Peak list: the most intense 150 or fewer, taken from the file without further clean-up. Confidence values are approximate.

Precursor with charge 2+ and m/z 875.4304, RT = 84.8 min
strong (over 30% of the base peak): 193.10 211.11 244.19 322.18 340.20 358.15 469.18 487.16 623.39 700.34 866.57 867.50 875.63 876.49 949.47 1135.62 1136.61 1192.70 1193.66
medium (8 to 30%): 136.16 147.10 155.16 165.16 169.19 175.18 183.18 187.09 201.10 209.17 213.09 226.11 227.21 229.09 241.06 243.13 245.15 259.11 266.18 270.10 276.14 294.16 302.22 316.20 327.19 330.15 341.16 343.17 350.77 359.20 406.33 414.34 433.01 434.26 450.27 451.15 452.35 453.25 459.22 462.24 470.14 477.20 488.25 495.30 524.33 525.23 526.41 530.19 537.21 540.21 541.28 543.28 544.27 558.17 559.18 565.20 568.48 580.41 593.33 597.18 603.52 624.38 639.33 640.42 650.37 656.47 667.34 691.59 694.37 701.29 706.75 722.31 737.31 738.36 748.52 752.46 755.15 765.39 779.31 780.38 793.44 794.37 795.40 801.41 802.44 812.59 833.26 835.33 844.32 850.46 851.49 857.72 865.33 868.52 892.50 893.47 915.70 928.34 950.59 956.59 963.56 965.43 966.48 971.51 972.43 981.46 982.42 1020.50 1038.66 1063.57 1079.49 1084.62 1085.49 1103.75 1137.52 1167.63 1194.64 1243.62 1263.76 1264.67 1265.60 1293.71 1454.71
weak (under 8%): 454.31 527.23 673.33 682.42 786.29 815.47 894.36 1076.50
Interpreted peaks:
147.10	y1
244.19	y2
343.17	y3
414.34	y4
543.28	y5
656.47	y6
1038.66	y10
1135.62	y11
568.48	y11++
1192.70	y12
1263.76	y13
229.09	b2
358.15	b3
487.16	b4
558.17	b5
211.11	b2-H2O
340.20	b3-H2O
469.18	b4-H2O
540.21	b5-H2O
694.37	b7-H2O
1076.50	b11-H2O
201.10	a2
330.15	a3
459.22	a4
530.19	a5
597.18	b6-H2O or y12++
752.46	y7-NH3 or y15-H2O++
981.46	b10 or y9
359.20	b3 isotope
470.14	b4-H2O isotope
488.25	b4 isotope
541.28	b5-H2O isotope
544.27	y5 isotope
1136.61	y11 isotope
1193.66	y12 isotope
Candidates, best first:
#1 [Acetyl]-EGEEAGPGDPLLEAVPK (80%)
#2 something else (20%)

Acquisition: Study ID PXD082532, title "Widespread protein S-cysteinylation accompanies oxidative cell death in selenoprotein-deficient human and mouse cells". The study's record names Homo sapiens and Mus musculus. Sample details: extract: in-gel tryptic digest. enzyme=trypsin. Acquisition: HCD on Orbitrap Fusion Lumos. MS2 resolution: low (0.5 m/z tolerance).